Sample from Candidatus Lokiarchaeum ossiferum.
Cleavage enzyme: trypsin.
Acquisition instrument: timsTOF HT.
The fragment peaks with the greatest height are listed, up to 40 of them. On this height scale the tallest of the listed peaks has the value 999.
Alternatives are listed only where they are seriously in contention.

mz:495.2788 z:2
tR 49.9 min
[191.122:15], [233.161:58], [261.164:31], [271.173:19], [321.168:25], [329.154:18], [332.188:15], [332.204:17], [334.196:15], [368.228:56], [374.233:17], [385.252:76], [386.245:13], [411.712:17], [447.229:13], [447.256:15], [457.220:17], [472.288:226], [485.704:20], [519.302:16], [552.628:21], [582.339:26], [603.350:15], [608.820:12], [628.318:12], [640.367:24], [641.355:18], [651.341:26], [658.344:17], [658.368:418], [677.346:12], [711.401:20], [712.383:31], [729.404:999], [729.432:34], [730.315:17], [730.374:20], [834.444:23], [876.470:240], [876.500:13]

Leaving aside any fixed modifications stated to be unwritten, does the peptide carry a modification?
No, nothing to report.

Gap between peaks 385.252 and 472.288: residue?
With a residue mass of 87.032, serine (S) matches the gap of 87.036.

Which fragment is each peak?
y3 +PLR 385.25
y4 +S 472.29
y5 +W 658.37
y6 +A 729.40
y7 +F 876.47
b2 +IF 261.16
y2-NH3 271.17
y3-NH3 368.23
y5-NH3^2+ 321.17
y6-H2O 711.40
y6-NH3 712.38
a2 233.16

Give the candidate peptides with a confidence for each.
IFAWSPLR
How sure: near certain

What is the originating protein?
DNA-binding protein HMt-2 (NEF87_005108, A0ABY6HZ73), residues 7 to 14 (other genes whose proteins hold it: 1).

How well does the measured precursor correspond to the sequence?
Compared with the calculated m/z (495.2820), the error amounts to -6.5 ppm.

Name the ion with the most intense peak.
Ion: y6. m/z: 729.404. Corresponds to the last 6 residues (AWSPLR), charge 1+.